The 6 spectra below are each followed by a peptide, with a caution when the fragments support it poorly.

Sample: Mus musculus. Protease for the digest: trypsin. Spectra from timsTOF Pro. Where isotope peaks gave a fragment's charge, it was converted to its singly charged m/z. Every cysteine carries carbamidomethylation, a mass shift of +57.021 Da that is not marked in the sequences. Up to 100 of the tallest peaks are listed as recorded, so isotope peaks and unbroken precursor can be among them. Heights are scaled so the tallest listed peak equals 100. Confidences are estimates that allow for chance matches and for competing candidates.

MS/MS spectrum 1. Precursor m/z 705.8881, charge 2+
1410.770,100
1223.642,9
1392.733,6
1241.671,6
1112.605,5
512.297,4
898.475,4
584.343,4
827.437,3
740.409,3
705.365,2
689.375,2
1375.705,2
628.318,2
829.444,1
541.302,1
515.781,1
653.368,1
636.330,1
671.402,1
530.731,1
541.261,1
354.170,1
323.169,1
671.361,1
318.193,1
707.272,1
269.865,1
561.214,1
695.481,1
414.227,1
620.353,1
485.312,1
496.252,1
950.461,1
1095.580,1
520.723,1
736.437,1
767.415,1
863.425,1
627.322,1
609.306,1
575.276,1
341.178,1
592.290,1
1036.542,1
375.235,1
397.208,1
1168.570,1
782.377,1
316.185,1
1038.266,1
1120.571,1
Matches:
- GLQK(hib)ASLDHTVR	tentative, 40%
Observed mass: 1409.762 Da
Annotated peaks:
y3: 375.24
y7²⁺: 414.23
y4: 512.30
b5: 584.34
y5-H2O: 609.31
y5: 627.32
b6-H2O: 653.37
b6: 671.36
y6: 740.41
y7: 827.44
y8: 898.48
b9: 1036.54
y9-NH3: 1095.58
y9: 1112.61
b10-NH3: 1120.57
y10-NH3: 1223.64
precursor: 1410.77

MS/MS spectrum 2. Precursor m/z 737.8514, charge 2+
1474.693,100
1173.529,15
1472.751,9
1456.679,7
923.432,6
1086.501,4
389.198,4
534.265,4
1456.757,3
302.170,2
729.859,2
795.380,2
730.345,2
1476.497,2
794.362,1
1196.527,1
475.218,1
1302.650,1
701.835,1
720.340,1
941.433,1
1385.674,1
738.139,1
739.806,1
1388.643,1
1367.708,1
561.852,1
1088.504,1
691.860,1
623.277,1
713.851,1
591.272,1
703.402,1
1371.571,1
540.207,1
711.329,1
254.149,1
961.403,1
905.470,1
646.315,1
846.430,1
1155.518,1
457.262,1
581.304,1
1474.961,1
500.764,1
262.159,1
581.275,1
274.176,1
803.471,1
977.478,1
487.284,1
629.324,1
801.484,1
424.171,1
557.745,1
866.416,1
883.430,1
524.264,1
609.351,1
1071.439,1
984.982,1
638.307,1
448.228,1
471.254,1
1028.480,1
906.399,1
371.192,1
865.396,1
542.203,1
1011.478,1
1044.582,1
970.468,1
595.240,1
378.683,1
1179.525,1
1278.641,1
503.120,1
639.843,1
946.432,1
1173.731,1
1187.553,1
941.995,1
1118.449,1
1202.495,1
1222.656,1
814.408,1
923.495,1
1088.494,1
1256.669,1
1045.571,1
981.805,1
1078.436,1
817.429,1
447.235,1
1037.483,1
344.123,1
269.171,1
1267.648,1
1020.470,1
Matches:
- SK(hib)SYGANFSWNK	fairly confident, 85%
Organism: Mus musculus; Observed mass: 1473.688 Da
Annotated peaks:
a2: 274.18
b2: 302.17
b3-H2O: 371.19
b3: 389.20
y3: 447.24
y4: 534.27
b5-H2O: 591.27
b7: 794.36
y6: 795.38
y7: 866.42
y8-NH3: 906.40
y8: 923.43
b8: 941.43
y9: 1086.50
y10-H2O: 1155.52
y10: 1173.53
b10-H2O: 1196.53
precursor: 1474.69

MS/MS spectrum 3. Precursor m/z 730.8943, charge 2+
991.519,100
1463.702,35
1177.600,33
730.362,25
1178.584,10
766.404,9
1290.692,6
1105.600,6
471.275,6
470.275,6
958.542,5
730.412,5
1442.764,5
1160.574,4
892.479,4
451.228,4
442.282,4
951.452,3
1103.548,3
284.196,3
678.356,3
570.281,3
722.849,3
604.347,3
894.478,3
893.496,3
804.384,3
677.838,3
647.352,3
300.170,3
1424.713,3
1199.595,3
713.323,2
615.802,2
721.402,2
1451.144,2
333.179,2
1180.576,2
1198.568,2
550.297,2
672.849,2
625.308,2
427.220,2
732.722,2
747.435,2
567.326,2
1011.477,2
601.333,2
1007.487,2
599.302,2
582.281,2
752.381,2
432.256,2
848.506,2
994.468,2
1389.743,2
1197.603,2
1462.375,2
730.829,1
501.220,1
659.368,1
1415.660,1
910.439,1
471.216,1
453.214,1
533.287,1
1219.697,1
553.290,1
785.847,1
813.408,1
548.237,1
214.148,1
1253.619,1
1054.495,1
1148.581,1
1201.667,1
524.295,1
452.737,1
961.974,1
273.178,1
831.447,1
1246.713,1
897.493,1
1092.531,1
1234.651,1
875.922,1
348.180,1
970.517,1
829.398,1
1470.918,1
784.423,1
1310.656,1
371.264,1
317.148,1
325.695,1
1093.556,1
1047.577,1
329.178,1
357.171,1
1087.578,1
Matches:
- AVIWPQYVK(hib)DR	fairly confident, 90%
Organism: Mus musculus; Observed mass: 1459.774 Da
Annotated peaks:
b3: 284.20
int IW: 300.17
a4: 442.28
b4: 470.28
b5: 567.33
b6-NH3: 678.36
y5: 766.40
y6: 894.48
y7: 991.52
y8-NH3: 1160.57
y8: 1177.60
y9: 1290.69
y10: 1389.74

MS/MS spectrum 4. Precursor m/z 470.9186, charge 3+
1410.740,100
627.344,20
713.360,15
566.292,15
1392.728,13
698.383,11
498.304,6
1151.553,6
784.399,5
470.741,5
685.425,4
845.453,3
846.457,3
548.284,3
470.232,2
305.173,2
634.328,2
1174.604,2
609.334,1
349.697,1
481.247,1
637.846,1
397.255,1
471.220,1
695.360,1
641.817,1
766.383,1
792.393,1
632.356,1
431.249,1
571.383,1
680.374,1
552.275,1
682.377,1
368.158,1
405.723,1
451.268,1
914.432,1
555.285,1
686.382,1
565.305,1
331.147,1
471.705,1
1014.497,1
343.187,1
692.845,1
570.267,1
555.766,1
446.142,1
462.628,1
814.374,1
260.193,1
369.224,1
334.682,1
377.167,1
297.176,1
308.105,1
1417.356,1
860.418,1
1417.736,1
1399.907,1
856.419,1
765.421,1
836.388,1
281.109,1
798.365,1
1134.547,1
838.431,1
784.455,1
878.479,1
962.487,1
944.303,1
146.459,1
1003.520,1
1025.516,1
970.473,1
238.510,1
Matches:
- HVK(hib)DFAETHIK	fairly confident, 90%
Organism: Mus musculus; Observed mass: 1409.734 Da
Annotated peaks:
y2: 260.19
y5-H2O²⁺: 305.17
y6²⁺: 349.70
int ETH: 368.16
y3: 397.26
b3: 451.27
y4: 498.30
b4-H2O: 548.28
b4: 566.29
y5-H2O: 609.33
y5: 627.34
y6-H2O: 680.37
y6: 698.38
b5: 713.36
b6-H2O: 766.38
b6: 784.40
y7: 845.45
y7 isotope: 846.46
b8: 1014.50
b9: 1151.55
y9: 1174.60
precursor: 1410.74

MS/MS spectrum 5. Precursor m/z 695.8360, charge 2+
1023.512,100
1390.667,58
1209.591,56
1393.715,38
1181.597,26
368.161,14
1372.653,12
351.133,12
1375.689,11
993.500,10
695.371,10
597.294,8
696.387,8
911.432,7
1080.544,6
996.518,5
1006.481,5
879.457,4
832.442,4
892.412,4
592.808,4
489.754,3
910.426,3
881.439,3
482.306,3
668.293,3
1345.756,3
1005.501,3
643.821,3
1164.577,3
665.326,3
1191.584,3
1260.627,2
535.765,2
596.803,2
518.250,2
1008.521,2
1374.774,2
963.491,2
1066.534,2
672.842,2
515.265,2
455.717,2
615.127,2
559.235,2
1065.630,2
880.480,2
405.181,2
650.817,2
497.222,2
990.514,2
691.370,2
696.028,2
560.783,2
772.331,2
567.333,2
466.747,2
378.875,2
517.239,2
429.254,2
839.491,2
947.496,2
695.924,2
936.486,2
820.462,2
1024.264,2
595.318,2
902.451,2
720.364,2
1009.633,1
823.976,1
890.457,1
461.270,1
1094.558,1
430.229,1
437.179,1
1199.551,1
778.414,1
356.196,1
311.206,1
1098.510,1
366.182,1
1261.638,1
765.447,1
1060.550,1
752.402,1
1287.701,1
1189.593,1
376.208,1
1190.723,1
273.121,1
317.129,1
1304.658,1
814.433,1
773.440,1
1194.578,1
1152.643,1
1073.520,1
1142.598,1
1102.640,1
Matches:
- SNEDLHK(hib)LWY	fairly confident, 90%
Organism: Mus musculus; Observed mass: 1389.657 Da
Annotated peaks:
y2: 368.16
b7²⁺: 455.72
b5: 559.24
y5: 832.44
b7-H2O: 892.41
b7: 910.43
b8-H2O: 1005.50
b8-NH3: 1006.48
b8: 1023.51
y7: 1060.55
a9: 1181.60
y8: 1189.59
b9-H2O: 1191.58
b9: 1209.59
precursor: 1390.67

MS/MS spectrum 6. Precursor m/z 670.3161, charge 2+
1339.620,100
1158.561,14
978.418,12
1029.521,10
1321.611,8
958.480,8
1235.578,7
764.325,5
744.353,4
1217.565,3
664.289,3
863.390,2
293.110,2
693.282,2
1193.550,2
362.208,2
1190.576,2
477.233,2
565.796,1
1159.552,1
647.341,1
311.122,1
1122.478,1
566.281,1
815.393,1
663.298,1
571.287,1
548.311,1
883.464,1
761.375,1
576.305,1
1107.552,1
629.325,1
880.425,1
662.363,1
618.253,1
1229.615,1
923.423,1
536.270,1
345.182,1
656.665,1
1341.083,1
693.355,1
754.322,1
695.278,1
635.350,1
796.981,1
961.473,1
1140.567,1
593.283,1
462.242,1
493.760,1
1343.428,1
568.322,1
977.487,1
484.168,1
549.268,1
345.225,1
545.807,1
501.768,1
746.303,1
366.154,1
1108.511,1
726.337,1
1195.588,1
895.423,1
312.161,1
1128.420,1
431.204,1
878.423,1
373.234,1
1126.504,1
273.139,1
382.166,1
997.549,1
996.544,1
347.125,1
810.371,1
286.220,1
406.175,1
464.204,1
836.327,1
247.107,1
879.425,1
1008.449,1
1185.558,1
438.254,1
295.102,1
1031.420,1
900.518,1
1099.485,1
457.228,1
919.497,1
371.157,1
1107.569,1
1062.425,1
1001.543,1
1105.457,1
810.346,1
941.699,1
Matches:
- FK(hib)DVAGCEEAK	doubtful, 35%
Observed mass: 1338.618 Da
Annotated peaks:
b2-NH3: 345.18
b2: 362.21
b3: 477.23
a4: 548.31
b4: 576.31
y5-H2O: 618.25
b5-H2O: 629.33
b5: 647.34
y6: 693.28
y7: 764.33
y8: 863.39
y9: 978.42
b9-NH3: 1105.46
b9: 1122.48
precursor: 1339.62